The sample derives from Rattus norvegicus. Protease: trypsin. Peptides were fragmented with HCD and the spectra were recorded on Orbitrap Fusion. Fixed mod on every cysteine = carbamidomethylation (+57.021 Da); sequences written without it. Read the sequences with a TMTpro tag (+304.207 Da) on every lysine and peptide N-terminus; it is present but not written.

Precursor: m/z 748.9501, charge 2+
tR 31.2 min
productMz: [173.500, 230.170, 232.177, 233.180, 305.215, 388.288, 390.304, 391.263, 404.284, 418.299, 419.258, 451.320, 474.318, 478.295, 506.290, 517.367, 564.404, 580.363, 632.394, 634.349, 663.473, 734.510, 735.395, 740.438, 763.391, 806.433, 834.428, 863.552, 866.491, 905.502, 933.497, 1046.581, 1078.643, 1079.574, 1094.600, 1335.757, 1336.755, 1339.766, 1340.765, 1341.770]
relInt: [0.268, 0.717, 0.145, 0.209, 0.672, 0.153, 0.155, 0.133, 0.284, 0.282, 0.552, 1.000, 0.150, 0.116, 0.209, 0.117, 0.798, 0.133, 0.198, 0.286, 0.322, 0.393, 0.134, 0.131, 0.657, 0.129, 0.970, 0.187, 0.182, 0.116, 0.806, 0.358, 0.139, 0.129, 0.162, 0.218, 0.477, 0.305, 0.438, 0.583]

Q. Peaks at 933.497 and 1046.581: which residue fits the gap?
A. The match is leucine or isoleucine (L/I): gap 113.084, residue mass 113.084.

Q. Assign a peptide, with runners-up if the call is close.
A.
1) NSQEAVLK - confident

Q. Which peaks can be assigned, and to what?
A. 451.32 (y1), 564.40 (y2), 663.47 (y3), 734.51 (y4), 863.55 (y5), 1078.64 (y7), 419.26 (b1), 506.29 (b2), 634.35 (b3), 763.39 (b4), 834.43 (b5), 933.50 (b6), 1046.58 (b7), 391.26 (a1), 478.30 (a2), 735.40 (a4), 806.43 (a5), 905.50 (a6), 740.44 (p-NH3++), 305.22 (intact tag)

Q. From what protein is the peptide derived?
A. Tyrosine-protein kinase Fer (Fer, P09760), residues 9 to 16.

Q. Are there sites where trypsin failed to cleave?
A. No site was missed.

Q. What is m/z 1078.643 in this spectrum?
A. At m/z 1078.643: y7, corresponding to the last 7 residues (SQEAVLK), charge 1+.

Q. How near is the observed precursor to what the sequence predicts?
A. Compared with the calculated m/z (748.9500), the error amounts to +0.1 ppm.